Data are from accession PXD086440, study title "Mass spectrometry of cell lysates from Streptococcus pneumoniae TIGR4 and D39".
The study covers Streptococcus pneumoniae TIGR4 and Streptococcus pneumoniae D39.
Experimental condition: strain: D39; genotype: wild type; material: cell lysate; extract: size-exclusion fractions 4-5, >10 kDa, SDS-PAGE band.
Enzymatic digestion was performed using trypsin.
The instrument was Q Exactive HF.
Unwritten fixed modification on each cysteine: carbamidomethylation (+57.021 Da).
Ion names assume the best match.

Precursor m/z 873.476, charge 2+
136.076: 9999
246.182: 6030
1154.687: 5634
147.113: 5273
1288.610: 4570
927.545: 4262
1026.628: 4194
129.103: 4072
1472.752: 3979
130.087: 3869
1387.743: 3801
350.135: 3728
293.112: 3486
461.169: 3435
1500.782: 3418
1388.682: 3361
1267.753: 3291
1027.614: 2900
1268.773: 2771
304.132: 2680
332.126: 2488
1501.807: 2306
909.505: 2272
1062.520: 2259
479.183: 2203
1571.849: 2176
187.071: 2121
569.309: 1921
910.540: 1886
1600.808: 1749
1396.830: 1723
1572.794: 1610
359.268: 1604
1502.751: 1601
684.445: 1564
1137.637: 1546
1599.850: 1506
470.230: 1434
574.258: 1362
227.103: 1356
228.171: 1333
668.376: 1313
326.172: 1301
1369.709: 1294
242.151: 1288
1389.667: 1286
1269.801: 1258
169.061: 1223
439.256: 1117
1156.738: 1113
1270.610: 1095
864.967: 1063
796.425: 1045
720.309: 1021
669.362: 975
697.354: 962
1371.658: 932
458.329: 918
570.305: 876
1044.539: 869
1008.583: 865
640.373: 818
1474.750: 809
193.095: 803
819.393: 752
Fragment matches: 129.103: y1-H2O+ | 130.087: y1-NH3+ | 136.076: Y immonium | 147.113: y1+ | 169.061: b2-H2O+ | 187.071: b2+ | 227.103: int. PE | 228.171: y2-H2O+ | 242.151: int. LQ | 246.182: y2+ | 293.112: int. YE | 326.172: int. PEV | 332.126: b3-H2O+ | 350.135: b3+ | 359.268: y3+ | 439.256: int. PEVI | 458.329: y4+ | 461.169: b4-H2O+ | 479.183: b4+ | 574.258: b5-H2O+ | 720.309: b6+ | 819.393: b7+ | 864.967: p-NH3++ | 910.540: y8-NH3+ | 927.545: y8+ | 1026.628: y9+ | 1062.520: b9+ | 1154.687: y10+ | 1267.753: y11+ | 1270.610: b11-H2O+ | 1288.610: b11+ | 1396.830: y12+ | 1500.782: b13+ | 1571.849: a14+ | 1599.850: b14+
Top candidate: EGYELQVSRPEVIVK (confidence 0.99)
Chemical formula: C78H128N20O25
Calculated monoisotopic mass: 1744.9359 Da
Protein: Large ribosomal subunit assembly factor BipA (bipA, A0A0H2ZQ39)
Protein positions: 381-395
Species: Streptococcus pneumoniae
Residues whose order the peaks leave open: E1-G2, S8-R9, P10-E11